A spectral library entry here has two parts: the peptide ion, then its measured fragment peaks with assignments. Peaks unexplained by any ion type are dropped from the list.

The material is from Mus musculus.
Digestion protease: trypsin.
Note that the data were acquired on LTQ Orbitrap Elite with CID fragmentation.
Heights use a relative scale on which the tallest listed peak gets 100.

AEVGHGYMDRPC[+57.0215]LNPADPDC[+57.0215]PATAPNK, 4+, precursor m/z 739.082
284.126		4 [PAD internal];
340.690		2 [y7-H2O^2+];
349.696		13 [y7^2+];
358.209		17 [y3];
373.118		8 [PDC[+57.0215] internal];
429.247		12 [y4];
429.712		10 [y8^2+];
526.746		9 [y10-H2O^2+];
530.295		7 [y5];
534.237		4 [b14^3+];
535.752		77 [y10^2+];
566.591		4 [b15^3+];
566.925		7 [b15^3+ isotope];
590.269		9 [b16^3+];
593.265		14 [y11^2+];
601.336		3 [y6];
628.612		13 [b17^3+];
660.962		3 [b18^3+];
677.308		2 [y13^2+];
698.385		39 [y7];
743.836		2 [b13^2+];
752.649		9 [b20^3+];
752.984		18 [b20^3+ isotope];
800.855		26 [b14^2+];
808.679		4 [b22^3+];
809.013		7 [b22^3+ isotope];
842.364		11 [b23^3+];
858.415		6 [y8];
884.899		15 [b16^2+];
942.415		100 [b17^2+];
973.448		2 [y9];
1048.455		10 [b19^2+];
1048.956		14 [b19^2+ isotope];
1052.483		2 [y10-H2O];
1070.494		16 [y10];
1128.478		14 [b20^2+];
1167.523		2 [y11-H2O];
1185.521		13 [y11]
Assignment confidence: high, 99%